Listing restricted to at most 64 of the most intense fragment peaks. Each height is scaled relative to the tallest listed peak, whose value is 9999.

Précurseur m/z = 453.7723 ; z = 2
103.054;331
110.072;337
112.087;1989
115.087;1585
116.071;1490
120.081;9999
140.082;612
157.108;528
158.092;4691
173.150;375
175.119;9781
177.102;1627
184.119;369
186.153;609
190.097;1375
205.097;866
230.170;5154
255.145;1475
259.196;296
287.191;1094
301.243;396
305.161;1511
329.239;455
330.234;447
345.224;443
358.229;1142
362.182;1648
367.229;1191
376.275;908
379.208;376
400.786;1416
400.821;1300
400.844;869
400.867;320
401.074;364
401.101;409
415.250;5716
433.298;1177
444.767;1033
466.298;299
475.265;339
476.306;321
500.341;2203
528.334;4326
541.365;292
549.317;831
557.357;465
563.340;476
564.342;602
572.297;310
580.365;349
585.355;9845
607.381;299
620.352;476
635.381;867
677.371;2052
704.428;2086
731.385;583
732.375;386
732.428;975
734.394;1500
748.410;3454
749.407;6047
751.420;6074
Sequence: (tmt)-GAGIGFR
Confidence in the match: about even, 60%
Lower-ranked matches: (tmt)-GAGLGFR, less likely, 35%
The sequence fits with Ile and with Leu.
Precursor neutral mass: 905.530 Da
Fragment assignments, assuming the first: y1 (175.119) | y3 (379.208) | y5 (549.317) | y6 (620.352) | b1 (287.191) | b2 (358.229) | b3 (415.250) | b4 (528.334) | b5 (585.355) | b6 (732.428) | y1-H2O (157.108) | y1-NH3 (158.092) | y2-NH3 (305.161) | y3-NH3 (362.182) | y4-NH3 (475.265) | a1 (259.196) | a2 (330.234) | a4 (500.341) | a5 (557.357) | a6 (704.428) | precursor-H2O(2+) (444.767) | int(GF-CO) (177.102) | int(GF) (205.097) | imm. R-NH3 (112.087) | imm. F (120.081) | intact tag (230.170)

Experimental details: Organism: Rattus norvegicus. Enzyme used for proteolysis: trypsin. Spectra from Q Exactive, fragmentation method HCD.